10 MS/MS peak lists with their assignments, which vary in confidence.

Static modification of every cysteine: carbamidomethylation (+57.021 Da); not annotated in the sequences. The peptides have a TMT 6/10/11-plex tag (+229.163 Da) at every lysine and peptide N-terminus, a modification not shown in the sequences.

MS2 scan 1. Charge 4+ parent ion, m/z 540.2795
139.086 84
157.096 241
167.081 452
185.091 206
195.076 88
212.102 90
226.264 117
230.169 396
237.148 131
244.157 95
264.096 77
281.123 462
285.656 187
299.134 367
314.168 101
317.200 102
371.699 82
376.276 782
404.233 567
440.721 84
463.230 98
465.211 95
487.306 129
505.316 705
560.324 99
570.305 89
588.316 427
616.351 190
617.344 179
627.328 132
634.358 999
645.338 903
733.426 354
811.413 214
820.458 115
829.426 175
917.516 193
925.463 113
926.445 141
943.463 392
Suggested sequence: SSPSGPSNPSNPSVEEK (0.99)
PTMs: only the fixed ones
Chemical formula: C85[13C]8H150N22[15N]2O34
Precursor error: -3.1 ppm
Source protein: BRI3-binding protein (BRI3BP, Q8WY22)
Measured neutral mass: 2157.089 Da
Order not fixed by the main ion series: P3-S4, P6-S7, P9-N11
Peak identities: [(157.096, "SP-CO internal"), (167.081, "SP-H2O internal"), (185.091, "SP internal"), (212.102, "NP internal"), (230.169, "tag ion"), (244.157, "y2-H2O^2"), (281.123, "PSN-H2O internal"), (299.134, "PSN internal"), (317.200, "b1"), (376.276, "y1"), (404.233, "b2"), (487.306, "y2-H2O"), (505.316, "y2"), (560.324, "a4"), (570.305, "b4-H2O"), (588.316, "b4"), (616.351, "y3-H2O"), (617.344, "a5"), (627.328, "b5-H2O"), (634.358, "y3"), (645.338, "b5"), (733.426, "y4"), (811.413, "b7-H2O"), (820.458, "y5"), (829.426, "b7"), (917.516, "y6"), (925.463, "b8-H2O"), (926.445, "b8-NH3"), (943.463, "b8")]

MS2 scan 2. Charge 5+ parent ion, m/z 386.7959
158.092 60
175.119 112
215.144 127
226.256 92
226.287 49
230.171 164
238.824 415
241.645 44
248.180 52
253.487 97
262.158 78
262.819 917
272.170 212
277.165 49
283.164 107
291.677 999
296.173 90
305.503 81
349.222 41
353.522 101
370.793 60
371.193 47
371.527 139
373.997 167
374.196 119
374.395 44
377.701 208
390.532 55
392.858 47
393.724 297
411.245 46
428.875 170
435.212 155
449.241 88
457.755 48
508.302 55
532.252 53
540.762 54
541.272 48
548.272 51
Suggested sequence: RREDQM[+15.9949]DGDGPRPR (0.99)
PTMs: oxidation on M6
Chemical formula: C73[13C]4H129N28[15N]O27S
Precursor error: -0.4 ppm
Source protein: Surfeit locus protein 2 (SURF2, Q15527)
Measured neutral mass: 1928.943 Da
Order not fixed by the main ion series: R1-D4, G8-D9, G10-R12
Peak identities: [(158.092, "y1-NH3"), (175.119, "y1"), (230.171, "tag ion"), (262.819, "b4^3"), (272.170, "y2"), (283.164, "y5-NH3^2"), (291.677, "y5^2"), (305.503, "b5^3"), (373.997, "precursor-CH4SO^5"), (374.196, "precursor-CH4SO^5 isotope"), (374.395, "precursor-CH4SO^5 2nd isotope"), (377.701, "y7^2"), (392.858, "b7^3"), (393.724, "b4^2"), (411.245, "y3-NH3"), (435.212, "y8^2"), (449.241, "b5-NH3^2"), (457.755, "b5^2"), (508.302, "y4-NH3")]

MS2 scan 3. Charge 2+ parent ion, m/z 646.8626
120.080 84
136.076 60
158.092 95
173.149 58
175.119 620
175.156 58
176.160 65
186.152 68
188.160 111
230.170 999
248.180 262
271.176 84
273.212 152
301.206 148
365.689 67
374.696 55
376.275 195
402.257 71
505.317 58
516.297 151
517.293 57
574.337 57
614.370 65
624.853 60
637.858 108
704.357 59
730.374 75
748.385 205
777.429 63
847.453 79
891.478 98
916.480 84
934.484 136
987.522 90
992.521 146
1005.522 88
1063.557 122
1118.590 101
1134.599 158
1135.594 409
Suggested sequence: ATNMTVSAIR (0.99)
PTMs: only the fixed ones
Chemical formula: C51[13C]4H98N15[15N]O17S
Precursor error: -1.1 ppm
Source protein: Carnitine O-palmitoyltransferase 2, mitochondrial (CPT2, P23786)
Measured neutral mass: 1291.711 Da
Order not fixed by the main ion series: M4-T5
Peak identities: [(158.092, "y1-NH3"), (175.119, "y1"), (230.170, "tag ion"), (271.176, "y2-NH3"), (273.212, "a1"), (301.206, "b1"), (402.257, "b2"), (516.297, "b3"), (637.858, "precursor-H2O^2"), (730.374, "b5-H2O"), (748.385, "b5"), (777.429, "y7"), (847.453, "b6"), (891.478, "y8"), (916.480, "b7-H2O"), (934.484, "b7"), (992.521, "y9"), (1005.522, "b8")]

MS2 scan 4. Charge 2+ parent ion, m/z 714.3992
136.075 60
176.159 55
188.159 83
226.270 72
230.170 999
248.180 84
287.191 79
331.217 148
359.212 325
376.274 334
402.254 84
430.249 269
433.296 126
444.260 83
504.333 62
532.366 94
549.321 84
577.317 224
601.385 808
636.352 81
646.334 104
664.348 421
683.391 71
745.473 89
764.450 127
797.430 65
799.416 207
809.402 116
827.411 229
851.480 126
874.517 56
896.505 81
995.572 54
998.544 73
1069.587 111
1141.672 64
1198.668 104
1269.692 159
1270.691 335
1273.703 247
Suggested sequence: EAFSYPQK (0.99)
PTMs: only the fixed ones
Chemical formula: C61[13C]8H104N12[15N]2O18
Precursor error: -1.7 ppm
Source protein: Trafficking protein particle complex subunit 8 (TRAPPC8, Q9Y2L5)
Measured neutral mass: 1426.784 Da
Order not fixed by the main ion series: none
Peak identities: [(136.075, "immonium Y"), (230.170, "tag ion"), (331.217, "a1"), (359.212, "b1"), (376.274, "y1"), (402.254, "a2"), (430.249, "b2"), (504.333, "y2"), (549.321, "a3"), (577.317, "b3"), (601.385, "y3"), (636.352, "a4"), (646.334, "b4-H2O"), (664.348, "b4"), (764.450, "y4"), (799.416, "a5"), (809.402, "b5-H2O"), (827.411, "b5"), (851.480, "y5"), (998.544, "y6"), (1069.587, "y7")]

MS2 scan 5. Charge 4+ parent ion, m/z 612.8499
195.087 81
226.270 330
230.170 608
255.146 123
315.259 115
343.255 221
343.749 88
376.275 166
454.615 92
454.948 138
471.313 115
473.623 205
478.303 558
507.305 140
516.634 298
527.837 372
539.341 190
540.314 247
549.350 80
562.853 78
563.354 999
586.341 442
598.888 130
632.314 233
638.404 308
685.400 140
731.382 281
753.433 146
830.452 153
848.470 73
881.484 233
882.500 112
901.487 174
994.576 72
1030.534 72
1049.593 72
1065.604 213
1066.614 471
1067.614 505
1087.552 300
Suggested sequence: VKPGDVAVHGEAVVCVTPR (0.99)
PTMs: only the fixed ones
Chemical formula: C102[13C]8H184N28[15N]2O30S
Precursor error: -0.8 ppm
Source protein: DNA-directed RNA polymerase III subunit RPC1 (POLR3A, O14802)
Measured neutral mass: 2447.370 Da
Order not fixed by the main ion series: V1-K2, P3-D5, V8-H9, C15-R19
Peak identities: [(195.087, "HG internal"), (230.170, "tag ion"), (255.146, "y2-NH3"), (343.749, "b2^2"), (454.615, "b9^3"), (454.948, "b9^3 isotope"), (473.623, "b10^3"), (478.303, "b5^2"), (516.634, "b11^3"), (527.837, "b6^2"), (540.314, "b12^3"), (563.354, "b7^2"), (632.314, "y5"), (731.382, "y6"), (830.452, "y7"), (901.487, "y8"), (1030.534, "y9"), (1087.552, "y10")]

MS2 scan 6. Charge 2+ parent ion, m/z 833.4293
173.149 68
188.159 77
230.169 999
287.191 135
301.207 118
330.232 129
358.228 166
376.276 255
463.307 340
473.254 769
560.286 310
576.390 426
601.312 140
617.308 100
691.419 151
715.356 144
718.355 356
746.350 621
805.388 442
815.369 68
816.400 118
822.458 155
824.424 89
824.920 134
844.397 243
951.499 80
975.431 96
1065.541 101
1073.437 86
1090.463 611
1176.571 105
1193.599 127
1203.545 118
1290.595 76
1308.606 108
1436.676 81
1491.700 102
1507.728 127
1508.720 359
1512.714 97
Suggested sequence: GADQNEMDISK (0.99)
PTMs: only the fixed ones
Chemical formula: C63[13C]8H118N16[15N]2O25S
Precursor error: -0.3 ppm
Source protein: Nucleosome-remodeling factor subunit BPTF (BPTF, Q12830)
Measured neutral mass: 1664.844 Da
Order not fixed by the main ion series: none
Peak identities: [(230.169, "tag ion"), (287.191, "b1"), (330.232, "a2"), (358.228, "b2"), (376.276, "y1"), (463.307, "y2"), (473.254, "b3"), (576.390, "y3"), (601.312, "b4"), (691.419, "y4"), (715.356, "b5"), (816.400, "a6"), (822.458, "y5"), (824.424, "precursor-H2O^2"), (824.920, "precursor-NH3^2"), (844.397, "b6"), (951.499, "y6"), (975.431, "b7"), (1065.541, "y7"), (1073.437, "b8-NH3"), (1090.463, "b8"), (1176.571, "y8-NH3"), (1193.599, "y8"), (1203.545, "b9")]

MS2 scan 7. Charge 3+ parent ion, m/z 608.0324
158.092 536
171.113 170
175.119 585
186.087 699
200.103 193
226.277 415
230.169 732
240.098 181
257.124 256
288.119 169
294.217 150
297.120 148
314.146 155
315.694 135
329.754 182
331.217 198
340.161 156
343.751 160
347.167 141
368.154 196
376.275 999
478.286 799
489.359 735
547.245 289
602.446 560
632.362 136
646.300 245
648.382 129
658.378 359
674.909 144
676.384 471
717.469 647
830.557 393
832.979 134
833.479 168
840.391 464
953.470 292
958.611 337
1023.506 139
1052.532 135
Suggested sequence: KVISYLEGEAVR (0.90)
PTMs: only the fixed ones
Chemical formula: C77[13C]8H142N18[15N]2O23
Precursor error: -0.7 ppm
Source protein: PMS1 protein homolog 1 (PMS1, P54277)
Measured neutral mass: 1821.075 Da
Order not fixed by the main ion series: S4-G8, E9-V11
Peak identities: [(158.092, "y1-NH3"), (175.119, "y1"), (230.169, "tag ion"), (294.217, "b1^2"), (343.751, "b2^2"), (674.909, "b8^2"), (1023.506, "y9")]

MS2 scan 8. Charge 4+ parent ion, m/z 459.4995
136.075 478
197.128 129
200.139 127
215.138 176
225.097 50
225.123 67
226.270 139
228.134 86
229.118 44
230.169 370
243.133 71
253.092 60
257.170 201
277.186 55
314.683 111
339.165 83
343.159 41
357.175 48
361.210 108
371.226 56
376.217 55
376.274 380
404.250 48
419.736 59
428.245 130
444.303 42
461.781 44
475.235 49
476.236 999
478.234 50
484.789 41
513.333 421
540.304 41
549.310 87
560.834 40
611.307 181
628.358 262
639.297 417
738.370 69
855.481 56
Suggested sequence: MDYVEINIDHK (0.99)
PTMs: only the fixed ones
Chemical formula: C76[13C]8H133N17[15N]2O24S
Precursor error: -0.6 ppm
Source protein: Vigilin (HDLBP, Q00341)
Measured neutral mass: 1833.969 Da
Order not fixed by the main ion series: none
Peak identities: [(136.075, "immonium Y"), (200.139, "IN-CO internal"), (215.138, "EI-CO internal"), (225.097, "DH-CO internal"), (225.123, "EI-H2O internal"), (228.134, "IN internal"), (229.118, "VE internal"), (230.169, "tag ion"), (243.133, "EI internal"), (253.092, "DH internal"), (257.170, "y2^2"), (314.683, "y3^2"), (339.165, "EIN-H2O internal"), (343.159, "NID internal"), (357.175, "EIN internal"), (361.210, "b1"), (371.226, "y4^2"), (376.274, "y1"), (419.736, "y5-NH3^2"), (428.245, "y5^2"), (476.236, "b2"), (484.789, "y6^2"), (513.333, "y2"), (540.304, "y7-H2O^2"), (549.310, "y7^2"), (611.307, "a3"), (628.358, "y3"), (639.297, "b3"), (738.370, "b4"), (855.481, "y5")]

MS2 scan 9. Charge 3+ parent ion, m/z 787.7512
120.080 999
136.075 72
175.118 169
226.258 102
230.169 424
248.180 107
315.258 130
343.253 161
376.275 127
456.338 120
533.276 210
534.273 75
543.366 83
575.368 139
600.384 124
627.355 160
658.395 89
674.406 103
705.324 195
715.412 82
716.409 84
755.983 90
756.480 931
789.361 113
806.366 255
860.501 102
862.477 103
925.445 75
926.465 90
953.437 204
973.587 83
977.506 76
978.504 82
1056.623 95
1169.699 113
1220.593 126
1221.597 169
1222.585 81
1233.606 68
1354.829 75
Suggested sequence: SLLDFCEAQQTLVPAGQVR (0.60); something unlisted (0.40)
Measured neutral mass: 2360.232 Da
Peak identities: [(120.080, "immonium F"), (175.118, "y1"), (230.169, "tag ion"), (543.366, "b3"), (627.355, "y6"), (658.395, "b4")]

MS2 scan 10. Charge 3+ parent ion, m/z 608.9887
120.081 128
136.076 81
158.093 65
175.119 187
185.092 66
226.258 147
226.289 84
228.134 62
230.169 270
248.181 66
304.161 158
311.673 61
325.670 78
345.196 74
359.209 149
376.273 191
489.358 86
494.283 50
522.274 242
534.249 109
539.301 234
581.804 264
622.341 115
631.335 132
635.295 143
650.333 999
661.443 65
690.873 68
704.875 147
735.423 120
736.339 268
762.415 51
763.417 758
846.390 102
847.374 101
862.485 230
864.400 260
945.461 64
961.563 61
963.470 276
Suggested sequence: EYQLVVQTTTEER (0.99)
PTMs: only the fixed ones
Chemical formula: C76[13C]4H130N19[15N]O28
Precursor error: -1.4 ppm
Source protein: Kinetochore protein NDC80 homolog (NDC80, O14777)
Measured neutral mass: 1823.944 Da
Order not fixed by the main ion series: T10-E11
Peak identities: [(136.076, "immonium Y"), (158.093, "y1-NH3"), (175.119, "y1"), (228.134, "VQ internal"), (230.169, "tag ion"), (304.161, "y2"), (359.209, "b1"), (494.283, "a2"), (522.274, "b2"), (534.249, "y4"), (622.341, "a3"), (635.295, "y5"), (650.333, "b3"), (735.423, "a4"), (736.339, "y6"), (763.417, "b4"), (846.390, "y7-H2O"), (847.374, "y7-NH3"), (862.485, "b5"), (864.400, "y7"), (945.461, "y8-H2O"), (963.470, "y8")]

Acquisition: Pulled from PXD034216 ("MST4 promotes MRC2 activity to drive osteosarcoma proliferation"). In terms of species, the sample is from Homo sapiens. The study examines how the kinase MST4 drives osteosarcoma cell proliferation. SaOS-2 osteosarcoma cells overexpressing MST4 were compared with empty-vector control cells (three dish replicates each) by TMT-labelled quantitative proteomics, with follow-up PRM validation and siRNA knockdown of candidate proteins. The digestion used trypsin. Instrument: Orbitrap Fusion (fragmentation by HCD).